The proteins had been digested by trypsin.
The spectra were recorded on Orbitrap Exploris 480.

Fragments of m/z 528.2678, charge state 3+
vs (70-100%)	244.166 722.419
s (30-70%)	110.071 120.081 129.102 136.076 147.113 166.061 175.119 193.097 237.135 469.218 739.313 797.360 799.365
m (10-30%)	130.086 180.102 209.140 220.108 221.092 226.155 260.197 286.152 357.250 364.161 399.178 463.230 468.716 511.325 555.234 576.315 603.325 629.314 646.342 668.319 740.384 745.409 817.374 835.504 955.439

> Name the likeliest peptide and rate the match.
* FNHPDQVVQEEIK - 99%

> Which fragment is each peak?
110.071 [imm. H] | 120.081 [imm. F] | 129.102 [y1-H2O] | 130.086 [y1-NH3] | 147.113 [y1] | 260.197 [y2] | 399.178 [b3] | 629.314 [y5-NH3] | 646.342 [y5] | 739.313 [b6] | 745.409 [y6]

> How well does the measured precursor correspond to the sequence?
The m/z calculates to 528.2669, so the error is +1.8 ppm.

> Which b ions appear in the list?
b3 and b6.